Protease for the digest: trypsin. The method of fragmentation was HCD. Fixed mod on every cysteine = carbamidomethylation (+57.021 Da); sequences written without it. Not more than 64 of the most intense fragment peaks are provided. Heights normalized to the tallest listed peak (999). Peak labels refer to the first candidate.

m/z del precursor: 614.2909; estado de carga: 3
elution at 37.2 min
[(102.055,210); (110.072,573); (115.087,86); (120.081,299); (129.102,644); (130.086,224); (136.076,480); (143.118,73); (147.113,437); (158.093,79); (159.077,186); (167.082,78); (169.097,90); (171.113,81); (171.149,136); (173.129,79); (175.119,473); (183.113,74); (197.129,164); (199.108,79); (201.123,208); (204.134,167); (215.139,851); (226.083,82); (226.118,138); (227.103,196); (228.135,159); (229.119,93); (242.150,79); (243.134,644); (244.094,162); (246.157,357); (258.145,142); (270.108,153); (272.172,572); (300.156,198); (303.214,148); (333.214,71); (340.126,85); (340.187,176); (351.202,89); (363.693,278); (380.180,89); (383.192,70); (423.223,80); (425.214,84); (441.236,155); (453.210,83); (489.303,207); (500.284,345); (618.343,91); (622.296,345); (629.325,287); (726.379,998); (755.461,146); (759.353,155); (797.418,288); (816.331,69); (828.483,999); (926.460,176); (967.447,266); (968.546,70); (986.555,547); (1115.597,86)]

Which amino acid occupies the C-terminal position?
Arginine, symbol R.

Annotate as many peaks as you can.
mz,ion
175.119,y1
272.172,y2
500.284,y4
629.325,y5
726.379,y6
363.693,y6(2+)
797.418,y7
926.460,y8
244.094,b2
816.331,b7
158.093,y1-NH3
226.083,b2-H2O
340.126,b3-H2O
453.210,b4-H2O
102.055,a1

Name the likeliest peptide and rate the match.
ENNISEEVEAPEVEPR
How sure: 99%
Apparently also in the isolation window: IEGTPLETIQK, charge 2, m/z 614.84; its peaks: y1 147.113, b2 243.134, b3 300.156, y4 489.303, y5 618.343, y7 828.483, y9 986.555, y10 1115.597